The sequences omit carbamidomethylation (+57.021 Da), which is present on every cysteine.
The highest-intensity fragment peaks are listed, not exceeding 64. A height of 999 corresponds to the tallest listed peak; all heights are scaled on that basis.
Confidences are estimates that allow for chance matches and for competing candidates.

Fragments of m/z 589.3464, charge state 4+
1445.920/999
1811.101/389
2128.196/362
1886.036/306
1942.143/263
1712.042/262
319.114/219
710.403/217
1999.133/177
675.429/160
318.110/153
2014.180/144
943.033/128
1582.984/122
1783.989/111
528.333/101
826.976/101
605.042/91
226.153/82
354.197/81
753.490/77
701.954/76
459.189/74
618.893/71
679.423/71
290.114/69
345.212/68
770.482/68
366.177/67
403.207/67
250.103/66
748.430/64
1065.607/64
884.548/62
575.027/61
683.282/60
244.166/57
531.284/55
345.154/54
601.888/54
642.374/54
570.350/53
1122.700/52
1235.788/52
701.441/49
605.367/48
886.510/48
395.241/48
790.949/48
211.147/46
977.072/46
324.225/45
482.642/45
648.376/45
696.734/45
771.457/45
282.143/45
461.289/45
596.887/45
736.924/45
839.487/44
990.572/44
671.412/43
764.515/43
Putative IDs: {"LLDAMVEHPILVNRPIVVTPK": 0.99}
Calculated mass: 2353.3556 Da; Explained intensity: 44%; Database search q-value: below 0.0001; Residues whose order the peaks leave open: D3-A4, P9-I10, V12-R14, P15-V18, P20-K21
Labelled peaks:
1445.920/999 y13
1811.101/389 y16
2128.196/362 y19
1886.036/306 unknown
1942.143/263 y17
1712.042/262 y15
319.114/219 unknown
710.403/217 unknown
1999.133/177 unknown
675.429/160 unknown
318.110/153 unknown
2014.180/144 unknown
943.033/128 unknown
1582.984/122 y14
1783.989/111 unknown
528.333/101 y14 3+
826.976/101 unknown
605.042/91 unknown
226.153/82 unknown
354.197/81 unknown
753.490/77 y7
701.954/76 unknown
459.189/74 unknown
618.893/71 unknown
679.423/71 unknown
290.114/69 unknown
345.212/68 y3
770.482/68 unknown
366.177/67 internal-VEH
403.207/67 unknown
250.103/66 unknown
748.430/64 unknown
1065.607/64 unknown
884.548/62 unknown
575.027/61 unknown
683.282/60 unknown
244.166/57 y2
531.284/55 unknown
345.154/54 unknown
601.888/54 unknown
642.374/54 unknown
570.350/53 unknown
1122.700/52 y10
1235.788/52 y11
701.441/49 unknown
605.367/48 unknown
886.510/48 unknown
395.241/48 unknown
790.949/48 unknown
211.147/46 internal-PI
977.072/46 unknown
324.225/45 unknown
482.642/45 y13 3+
648.376/45 unknown
696.734/45 unknown
771.457/45 unknown
282.143/45 unknown
461.289/45 internal-HPIL
596.887/45 unknown
736.924/45 unknown
839.487/44 unknown
990.572/44 unknown
671.412/43 unknown
764.515/43 unknown

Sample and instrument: Biological source: Caulobacter vibrioides NA1000. Conditions of this sample: strain: NA1000; material: whole cells. Digestion enzyme: trypsin. Instrument | timsTOF Pro.